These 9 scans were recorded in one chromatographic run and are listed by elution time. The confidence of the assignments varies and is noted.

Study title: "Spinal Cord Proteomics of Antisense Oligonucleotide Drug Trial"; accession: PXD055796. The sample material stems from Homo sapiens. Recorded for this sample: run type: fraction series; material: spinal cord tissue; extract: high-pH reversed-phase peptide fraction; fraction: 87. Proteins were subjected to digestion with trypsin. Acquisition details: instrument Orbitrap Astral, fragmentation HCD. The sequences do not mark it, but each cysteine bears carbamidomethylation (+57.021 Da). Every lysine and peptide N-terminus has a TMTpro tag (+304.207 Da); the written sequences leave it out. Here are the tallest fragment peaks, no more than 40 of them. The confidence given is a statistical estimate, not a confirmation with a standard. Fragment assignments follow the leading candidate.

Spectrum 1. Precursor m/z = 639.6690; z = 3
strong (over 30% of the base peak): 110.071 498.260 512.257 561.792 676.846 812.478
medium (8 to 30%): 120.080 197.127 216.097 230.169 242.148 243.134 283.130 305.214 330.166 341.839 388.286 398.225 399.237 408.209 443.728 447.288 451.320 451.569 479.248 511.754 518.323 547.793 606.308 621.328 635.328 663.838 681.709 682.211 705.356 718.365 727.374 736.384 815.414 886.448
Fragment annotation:
447.288,b2
518.323,b3
815.414,b5
408.209,b5²⁺
886.448,b6
443.728,b6²⁺
512.257,b7²⁺
561.792,b8²⁺
635.328,b9²⁺
242.148,y2-H2O
243.134,y2-NH3
330.166,y3-NH3
676.846,b10-H2O²⁺
727.374,b11-H2O²⁺
216.097,int SQ
110.071,imm. H
120.080,imm. F
305.214,cleaved tag
Possible identities:
* AAAHCAHVFTTVSQI (almost certain, 99%)
Modified residues: only the fixed ones
Backbone bonds with an ion: 7 of 14
Source protein: Glycogen [starch] synthase, muscle (GYS1, P13807)
Peptide ends: one end was not made by the enzyme

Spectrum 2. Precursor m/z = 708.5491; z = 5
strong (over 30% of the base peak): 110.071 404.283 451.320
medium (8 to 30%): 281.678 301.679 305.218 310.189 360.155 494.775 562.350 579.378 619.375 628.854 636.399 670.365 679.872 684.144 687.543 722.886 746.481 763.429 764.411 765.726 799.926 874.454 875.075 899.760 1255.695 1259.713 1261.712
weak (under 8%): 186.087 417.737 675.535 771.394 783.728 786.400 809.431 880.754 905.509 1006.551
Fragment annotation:
451.320,y1
579.378,y2
636.399,y3
404.283,b1
763.429,b4
905.509,b6
1006.551,b7
628.854,b9²⁺
722.886,b11²⁺
874.454,b14²⁺
562.350,y2-NH3
281.678,y2-NH3²⁺
619.375,y3-NH3
310.189,y3-NH3²⁺
670.365,b10-H2O²⁺
764.411,b12-H2O²⁺
799.926,b13-H2O²⁺
186.087,int GQ
360.155,int PFD
110.071,imm. H
Possible identities:
* VPFDAATLHTSTAMAAQ(deam)HGMDDDGRGQK with an M+1 precursor (about even, 60%)
* VPFDAATLHTSTAMAAQHGMDDDGRGQK with an M+2 precursor (less likely, 30%)
The extra dalton could be deamidation or an isotope peak.
Source protein: Gelsolin (GSN, Q3SX14)

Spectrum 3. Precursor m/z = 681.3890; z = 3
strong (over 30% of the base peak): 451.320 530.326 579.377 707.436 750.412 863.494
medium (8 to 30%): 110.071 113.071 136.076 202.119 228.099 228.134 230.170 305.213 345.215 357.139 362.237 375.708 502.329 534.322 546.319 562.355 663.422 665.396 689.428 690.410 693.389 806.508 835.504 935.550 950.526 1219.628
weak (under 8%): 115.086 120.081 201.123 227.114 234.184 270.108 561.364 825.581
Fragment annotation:
451.320,y1
579.377,y2
707.436,y3
806.508,y4
935.550,y5
362.237,b1
530.326,b3
693.389,b4
750.412,b5
863.494,b6
950.526,b7
561.364,y2-H2O
562.355,y2-NH3
689.428,y3-H2O
690.410,y3-NH3
502.329,a3
665.396,a4
835.504,a6
201.123,int LS
228.134,int VQ
136.076,imm. Y
305.213,cleaved tag
Possible identities:
* GPAYGLSREVQQK with an M+1 precursor (highly likely, 90%)
Modified residues: only the fixed ones
Backbone bonds with an ion: 11 of 12
Source protein: Transgelin-2 (TAGLN2, P37802)

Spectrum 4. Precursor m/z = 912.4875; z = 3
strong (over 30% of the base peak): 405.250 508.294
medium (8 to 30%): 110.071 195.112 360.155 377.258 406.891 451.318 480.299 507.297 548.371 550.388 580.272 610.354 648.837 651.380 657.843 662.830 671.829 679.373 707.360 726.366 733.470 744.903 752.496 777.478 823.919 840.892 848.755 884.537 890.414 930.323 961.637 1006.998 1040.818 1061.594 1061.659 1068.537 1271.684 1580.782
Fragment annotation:
451.318,y1
550.388,y2
679.373,b3
651.380,a3
110.071,imm. H
Possible identities:
* CTLHPN(deam)DSLAMEGPLSRVK with an M+1 precursor (about even, 50%)
* CTLHPNDSLAMEGPLSRVK with an M+2 precursor (less likely, 10%)
The extra dalton could be deamidation or an isotope peak.

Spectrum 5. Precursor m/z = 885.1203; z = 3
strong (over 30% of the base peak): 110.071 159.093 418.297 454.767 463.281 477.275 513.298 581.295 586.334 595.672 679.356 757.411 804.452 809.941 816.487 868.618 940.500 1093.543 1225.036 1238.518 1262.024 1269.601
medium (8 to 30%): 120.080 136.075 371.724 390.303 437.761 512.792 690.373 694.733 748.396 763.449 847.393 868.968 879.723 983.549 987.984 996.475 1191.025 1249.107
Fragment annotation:
1269.601,y8
418.297,b1
816.487,b5
477.275,b6²⁺
512.792,b7²⁺
586.334,b8²⁺
757.411,b11²⁺
996.475,y15-NH3²⁺
748.396,b11-H2O²⁺
390.303,a1
110.071,imm. H
120.080,imm. F
Possible identities:
* ILNNGHAFNVEFD(-h2o)DSQDK (less likely, 10%)
* ILNNGHAFNVEFDD(-h2o)SQDK (less likely, 10%)
* ILNNGHAFNVE(-h2o)FDDSQDK (less likely, 10%)
* ILNNGHAFNVEFDDS(-h2o)QDK (less likely, 5%)
Localization is not certain.

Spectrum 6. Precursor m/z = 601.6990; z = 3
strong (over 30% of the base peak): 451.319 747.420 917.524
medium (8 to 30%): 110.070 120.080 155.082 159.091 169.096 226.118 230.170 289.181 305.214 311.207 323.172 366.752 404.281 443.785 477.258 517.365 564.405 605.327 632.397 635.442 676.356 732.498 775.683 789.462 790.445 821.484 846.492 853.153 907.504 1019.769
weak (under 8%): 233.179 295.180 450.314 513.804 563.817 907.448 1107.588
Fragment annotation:
451.319,y1
564.405,y2
635.442,y3
732.498,y4
366.752,y4²⁺
443.785,y6²⁺
404.281,b1
517.365,b2
632.397,b3
747.420,b4
846.492,b5
917.524,b6
155.082,int PG
169.096,int AP
226.118,int APG
323.172,int APGP
305.214,cleaved tag
Possible identities:
* VLDDVAPGPAIK (almost certain, 99%)
Modified residues: only the fixed ones
Backbone bonds with an ion: 10 of 11
Source protein: Huntingtin (HTT, P42858)
Peptide ends: one end was not made by the enzyme

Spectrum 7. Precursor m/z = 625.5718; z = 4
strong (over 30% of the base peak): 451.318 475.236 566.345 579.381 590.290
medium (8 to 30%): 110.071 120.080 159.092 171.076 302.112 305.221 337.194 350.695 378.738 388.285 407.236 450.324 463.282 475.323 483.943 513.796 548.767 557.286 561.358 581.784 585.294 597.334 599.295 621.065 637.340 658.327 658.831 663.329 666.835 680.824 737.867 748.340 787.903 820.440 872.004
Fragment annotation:
451.318,y1
566.345,y2
463.282,b2
475.236,b6²⁺
548.767,b7²⁺
599.295,b8²⁺
680.824,b9²⁺
590.290,b8-H2O²⁺
621.065,precursor-NH3⁴⁺
110.071,imm. H
120.080,imm. F
Possible identities:
* ASFSHDFTYLVSGSEDK with an M+1 precursor (highly likely, 90%)
Modified residues: only the fixed ones
Backbone bonds with an ion: 7 of 16
Source protein: WD repeat-containing protein 44 (WDR44, Q5JSH3)

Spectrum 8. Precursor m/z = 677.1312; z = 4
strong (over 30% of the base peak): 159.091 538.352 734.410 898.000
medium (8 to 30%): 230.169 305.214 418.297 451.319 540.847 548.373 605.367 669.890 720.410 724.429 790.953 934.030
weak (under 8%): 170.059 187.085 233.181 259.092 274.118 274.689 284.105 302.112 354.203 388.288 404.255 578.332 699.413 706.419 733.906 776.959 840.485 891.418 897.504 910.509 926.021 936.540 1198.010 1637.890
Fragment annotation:
451.319,y1
538.352,y2
724.429,y3
910.509,y4
418.297,b1
540.847,b4²⁺
605.367,b5²⁺
669.890,b6²⁺
734.410,b7²⁺
790.953,b8²⁺
840.485,b9²⁺
898.000,b10²⁺
706.419,y3-H2O
354.203,y3-NH3²⁺
259.092,int EE
274.118,int WS
302.112,int DW
159.091,imm. W
305.214,cleaved tag
Possible identities:
* LTEKEEEIVDWWSK with an M+1 precursor (almost certain, 99%)
Modified residues: only the fixed ones
Backbone bonds with an ion: 11 of 13
Source protein: Myoferlin (MYOF, Q9NZM1)

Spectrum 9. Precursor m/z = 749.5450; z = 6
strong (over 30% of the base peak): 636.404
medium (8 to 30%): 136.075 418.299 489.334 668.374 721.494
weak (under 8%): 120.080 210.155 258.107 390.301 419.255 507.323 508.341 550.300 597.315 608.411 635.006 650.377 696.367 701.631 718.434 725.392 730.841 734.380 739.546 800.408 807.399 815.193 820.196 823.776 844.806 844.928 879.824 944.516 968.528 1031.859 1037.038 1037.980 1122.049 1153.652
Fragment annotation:
508.341,y2
668.374,y3
944.516,y5
419.255,b1
550.300,b2
807.399,b4
734.380,b10²⁺
1153.652,y7-NH3
120.080,imm. F
136.075,imm. Y
Possible identities:
* NMQEPIALHEMDTSN(deam)GVLLPFYDPDTSIIYLCGK with an M+1 precursor (about even, 60%)